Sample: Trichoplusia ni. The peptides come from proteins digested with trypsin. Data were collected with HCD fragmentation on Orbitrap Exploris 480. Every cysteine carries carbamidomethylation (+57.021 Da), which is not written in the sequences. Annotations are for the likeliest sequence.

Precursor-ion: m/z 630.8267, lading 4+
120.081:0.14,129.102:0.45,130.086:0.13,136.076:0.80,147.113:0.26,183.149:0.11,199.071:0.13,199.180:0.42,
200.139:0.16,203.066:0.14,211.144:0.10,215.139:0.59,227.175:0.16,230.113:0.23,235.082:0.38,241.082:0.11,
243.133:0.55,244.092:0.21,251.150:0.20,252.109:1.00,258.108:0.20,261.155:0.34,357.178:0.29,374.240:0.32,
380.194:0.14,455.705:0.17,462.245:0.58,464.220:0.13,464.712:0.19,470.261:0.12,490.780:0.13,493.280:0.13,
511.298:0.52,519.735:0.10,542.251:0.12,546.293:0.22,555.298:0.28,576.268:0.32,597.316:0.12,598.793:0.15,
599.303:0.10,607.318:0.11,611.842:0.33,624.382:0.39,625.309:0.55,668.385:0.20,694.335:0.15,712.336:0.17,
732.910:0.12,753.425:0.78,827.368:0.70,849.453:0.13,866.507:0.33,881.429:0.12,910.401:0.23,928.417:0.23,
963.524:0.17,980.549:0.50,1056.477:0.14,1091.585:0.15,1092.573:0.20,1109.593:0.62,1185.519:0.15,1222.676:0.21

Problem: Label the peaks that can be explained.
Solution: 147.113: y1 +K, 261.155: y2 +N, 374.240: y3 +L, 511.298: y4 +H, 624.382: y5 +I, 753.425: y6 +E, 866.507: y7 +I, 980.549: y8 +N, 490.780: y8²⁺, 1109.593: y9 +E, 555.298: y9²⁺, 1222.676: y10 +I, 611.842: y10²⁺, 668.385: y11²⁺ +L, 732.910: y12²⁺ +E, 252.109: b2 +NH, 462.245: b4 +PL, 625.309: b5 +Y, 712.336: b6 +S, 827.368: b7 +D, 928.417: b8 +T, 464.712: b8²⁺, 1056.477: b9 +Q, 1185.519: b10 +E, 129.102: y1-H2O, 130.086: y1-NH3, 963.524: y8-NH3, 1091.585: y9-H2O, 1092.573: y9-NH3, 546.293: y9-H2O²⁺, 235.082: b2-NH3, 694.335: b6-H2O, 910.401: b8-H2O, 455.705: b8-H2O²⁺, 519.735: b9-H2O²⁺, 597.316: a5, 183.149: PL-CO internal, 199.180: LI-CO internal, 203.066: SD internal, 211.144: PL internal, 215.139: EL-CO internal, 227.175: LI internal, 230.113: TQ internal, 243.133: EL internal, 244.092: EN internal, 251.150: IH internal, 258.108: QE internal, 357.178: IEN internal, 380.194: EIH internal, 470.261: LIEN internal, 493.280: IEIH internal, 576.268: PLYSD internal, 136.076: imm Y

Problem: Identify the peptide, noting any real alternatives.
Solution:
* NHPLYSDTQELIENIEIHLNK (high, 99%)

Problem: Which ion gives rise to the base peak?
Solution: That's b2 at m/z 252.109, in other words the first 2 residues (NH), charge 1+.

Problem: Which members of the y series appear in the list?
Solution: y1, y2, y3, y4, y5, y6, y7, y8, y9, y10, y11 and y12.